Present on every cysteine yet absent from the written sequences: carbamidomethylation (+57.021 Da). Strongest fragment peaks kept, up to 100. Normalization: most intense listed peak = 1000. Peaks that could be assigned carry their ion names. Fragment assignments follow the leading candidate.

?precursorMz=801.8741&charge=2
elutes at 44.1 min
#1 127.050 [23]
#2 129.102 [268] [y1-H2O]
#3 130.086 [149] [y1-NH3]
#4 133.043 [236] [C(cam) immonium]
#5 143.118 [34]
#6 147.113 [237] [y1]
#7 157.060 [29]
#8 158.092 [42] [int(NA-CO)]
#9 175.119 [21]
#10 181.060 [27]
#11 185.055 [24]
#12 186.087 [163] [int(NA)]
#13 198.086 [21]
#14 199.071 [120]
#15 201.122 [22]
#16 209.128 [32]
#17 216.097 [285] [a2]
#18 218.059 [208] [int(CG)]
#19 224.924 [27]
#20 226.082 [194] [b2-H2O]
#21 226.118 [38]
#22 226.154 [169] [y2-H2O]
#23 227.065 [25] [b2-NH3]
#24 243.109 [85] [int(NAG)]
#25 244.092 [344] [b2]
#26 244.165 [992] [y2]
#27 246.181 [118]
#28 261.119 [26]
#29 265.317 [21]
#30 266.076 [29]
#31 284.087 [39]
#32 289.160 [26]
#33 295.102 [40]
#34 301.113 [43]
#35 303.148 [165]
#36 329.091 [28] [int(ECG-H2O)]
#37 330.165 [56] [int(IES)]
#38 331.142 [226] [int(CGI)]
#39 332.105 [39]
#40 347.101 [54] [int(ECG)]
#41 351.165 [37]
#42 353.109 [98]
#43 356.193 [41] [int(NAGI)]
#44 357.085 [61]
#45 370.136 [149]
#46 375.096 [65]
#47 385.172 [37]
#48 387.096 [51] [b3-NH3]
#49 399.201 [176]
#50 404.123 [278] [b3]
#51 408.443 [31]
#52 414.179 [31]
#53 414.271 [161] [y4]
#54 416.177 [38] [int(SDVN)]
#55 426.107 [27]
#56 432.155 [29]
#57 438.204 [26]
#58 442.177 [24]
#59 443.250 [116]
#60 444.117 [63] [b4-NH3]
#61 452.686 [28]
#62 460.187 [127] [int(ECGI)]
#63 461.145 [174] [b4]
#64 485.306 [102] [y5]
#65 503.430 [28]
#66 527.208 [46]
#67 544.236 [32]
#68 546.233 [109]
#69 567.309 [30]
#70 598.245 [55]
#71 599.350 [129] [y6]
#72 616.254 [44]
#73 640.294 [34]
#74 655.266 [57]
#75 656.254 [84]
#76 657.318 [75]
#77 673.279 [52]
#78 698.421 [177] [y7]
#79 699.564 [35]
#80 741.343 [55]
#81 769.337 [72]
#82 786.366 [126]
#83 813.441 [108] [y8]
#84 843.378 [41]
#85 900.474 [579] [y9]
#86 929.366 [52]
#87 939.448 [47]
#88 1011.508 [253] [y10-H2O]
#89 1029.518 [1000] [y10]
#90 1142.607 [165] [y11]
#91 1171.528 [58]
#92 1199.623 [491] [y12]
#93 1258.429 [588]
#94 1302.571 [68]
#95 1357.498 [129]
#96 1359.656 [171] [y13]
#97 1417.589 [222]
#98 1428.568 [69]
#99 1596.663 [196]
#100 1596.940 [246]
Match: NECGIESDVNAGIPK (99%)
Modifications: only the fixed ones
Elemental formula: C65H107N19O26S
Calculated mass: 1601.7355 Da
Species: Schistosoma mansoni

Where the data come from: The sample was prepared from Schistosoma mansoni. The peptides come from proteins digested with trypsin. The instrument was Q Exactive HF.